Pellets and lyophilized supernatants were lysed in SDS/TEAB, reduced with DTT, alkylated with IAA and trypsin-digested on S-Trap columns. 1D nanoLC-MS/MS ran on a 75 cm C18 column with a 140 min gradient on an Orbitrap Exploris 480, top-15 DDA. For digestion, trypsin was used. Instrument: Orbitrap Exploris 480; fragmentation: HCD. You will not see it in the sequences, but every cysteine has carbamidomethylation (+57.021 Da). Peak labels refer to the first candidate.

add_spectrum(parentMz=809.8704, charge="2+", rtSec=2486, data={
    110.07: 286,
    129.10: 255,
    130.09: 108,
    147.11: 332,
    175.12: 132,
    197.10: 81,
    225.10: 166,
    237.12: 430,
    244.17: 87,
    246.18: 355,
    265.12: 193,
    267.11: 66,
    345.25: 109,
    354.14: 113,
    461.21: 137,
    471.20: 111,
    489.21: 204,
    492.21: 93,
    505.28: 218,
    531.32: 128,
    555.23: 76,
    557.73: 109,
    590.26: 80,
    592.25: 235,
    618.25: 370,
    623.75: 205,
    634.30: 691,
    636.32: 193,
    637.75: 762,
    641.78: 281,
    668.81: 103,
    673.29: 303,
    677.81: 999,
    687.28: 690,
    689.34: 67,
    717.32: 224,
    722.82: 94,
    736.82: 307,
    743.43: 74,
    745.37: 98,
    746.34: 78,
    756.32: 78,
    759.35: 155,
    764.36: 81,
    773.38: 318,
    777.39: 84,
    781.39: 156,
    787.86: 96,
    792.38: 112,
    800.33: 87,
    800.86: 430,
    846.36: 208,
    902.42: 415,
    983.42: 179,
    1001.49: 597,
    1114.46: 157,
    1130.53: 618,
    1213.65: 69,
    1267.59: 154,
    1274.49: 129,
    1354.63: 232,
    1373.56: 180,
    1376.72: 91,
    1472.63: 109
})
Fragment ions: 147.11 [y1 +K], 246.18 [y2 +V], 345.25 [y3 +V], 505.28 [y4 +C], 636.32 [y5 +M], 773.38 [y6 +H], 902.42 [y7 +E], 1001.49 [y8 +V], 1130.53 [y9 +E], 1267.59 [y10 +H], 634.30 [y10(2+)], 1354.63 [y11 +S], 677.81 [y11(2+)], 759.35 [y12(2+) +Y], 265.12 [b2 +TY], 489.21 [b4 +SH], 618.25 [b5 +E], 717.32 [b6 +V], 846.36 [b7 +E], 983.42 [b8 +H], 492.21 [b8(2+)], 1114.46 [b9 +M], 557.73 [b9(2+)], 1274.49 [b10 +C], 637.75 [b10(2+)], 1373.56 [b11 +V], 687.28 [b11(2+)], 1472.63 [b12 +V], 736.82 [b12(2+)], 129.10 [y1-H2O], 130.09 [y1-NH3], 668.81 [y11-H2O(2+)], 471.20 [b4-H2O], 237.12 [a2], 461.21 [a4], 590.26 [a5], 800.86 [precursor-H2O(2+)], 197.10 [internal SH-CO], 225.10 [internal SH], 267.11 [internal HE], 354.14 [internal SHE], 110.07 [imm H]
Peptide: TYSHEVEHMCVVK (99%)
Elemental formula: C69H107N19O22S2; Calculated mass: 1617.7279 Da; Error: -1.1 ppm; Cleavages seen: 12 of 12; Precursor neutral mass: 1617.726 Da